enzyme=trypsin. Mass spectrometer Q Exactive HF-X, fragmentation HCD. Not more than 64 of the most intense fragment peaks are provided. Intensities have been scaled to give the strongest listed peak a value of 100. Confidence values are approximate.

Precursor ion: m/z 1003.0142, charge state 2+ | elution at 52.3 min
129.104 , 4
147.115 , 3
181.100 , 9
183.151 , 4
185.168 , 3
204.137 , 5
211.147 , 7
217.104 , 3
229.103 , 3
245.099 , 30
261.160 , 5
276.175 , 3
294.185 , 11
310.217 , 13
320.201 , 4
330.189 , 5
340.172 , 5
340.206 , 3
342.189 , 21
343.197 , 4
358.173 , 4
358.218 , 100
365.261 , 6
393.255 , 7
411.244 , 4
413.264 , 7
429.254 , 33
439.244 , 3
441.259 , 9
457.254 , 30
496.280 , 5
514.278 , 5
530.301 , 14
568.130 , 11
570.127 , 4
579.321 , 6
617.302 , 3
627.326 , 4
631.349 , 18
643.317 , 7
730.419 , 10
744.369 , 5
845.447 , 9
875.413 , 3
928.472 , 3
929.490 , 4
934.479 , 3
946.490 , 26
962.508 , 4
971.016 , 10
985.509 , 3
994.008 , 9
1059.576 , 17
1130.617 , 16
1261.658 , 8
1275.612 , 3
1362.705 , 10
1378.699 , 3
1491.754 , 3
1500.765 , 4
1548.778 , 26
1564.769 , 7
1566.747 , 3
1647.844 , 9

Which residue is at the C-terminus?
Lysine, written K.

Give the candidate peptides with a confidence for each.
M[Oxidation]PLVGETMALTDVTTAPGGK 0.99

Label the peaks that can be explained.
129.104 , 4 y1-H2O+
147.115 , 3 y1+
181.100 , 9 b2-CH4SO+
183.151 , 4 internal PL-CO
185.168 , 3 ?
204.137 , 5 y2+
211.147 , 7 internal PL
217.104 , 3 a2+
229.103 , 3 ?
245.099 , 30 b2+
261.160 , 5 y3+
276.175 , 3 ?
294.185 , 11 b3-CH4SO+
310.217 , 13 internal PLV
320.201 , 4 ?
330.189 , 5 a3+
340.172 , 5 b3-H2O+
340.206 , 3 ?
342.189 , 21 ?
343.197 , 4 ?
358.173 , 4 ?
358.218 , 100 ?
365.261 , 6 ?
393.255 , 7 b4-CH4SO+
411.244 , 4 ?
413.264 , 7 ?
429.254 , 33 y5+
439.244 , 3 b4-H2O+
441.259 , 9 ?
457.254 , 30 b4+
496.280 , 5 internal PLVGE
514.278 , 5 b5+
530.301 , 14 y6+
568.130 , 11 ?
570.127 , 4 ?
579.321 , 6 b6-CH4SO+
617.302 , 3 ?
627.326 , 4 ?
631.349 , 18 y7+
643.317 , 7 b6+
730.419 , 10 y8+
744.369 , 5 b7+
845.447 , 9 y9+
875.413 , 3 b8+
928.472 , 3 ?
929.490 , 4 y19++
934.479 , 3 ?
946.490 , 26 y10+
962.508 , 4 ?
971.016 , 10 precursor-CH4SO++
985.509 , 3 ?
994.008 , 9 precursor-H2O++
1059.576 , 17 y11+
1130.617 , 16 y12+
1261.658 , 8 y13+
1275.612 , 3 b12+
1362.705 , 10 y14+
1378.699 , 3 ?
1491.754 , 3 y15+
1500.765 , 4 ?
1548.778 , 26 y16+
1564.769 , 7 ?
1566.747 , 3 ?
1647.844 , 9 y17+

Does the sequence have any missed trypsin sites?
There are none.

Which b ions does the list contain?
b2, b4, b5, b6, b7, b8 and b12.

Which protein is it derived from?
Ribokinase (rbsK, A0AB35G193, Leuconostoc gelidum), residues 22 to 41 (not unique: other genes encoding it, 1).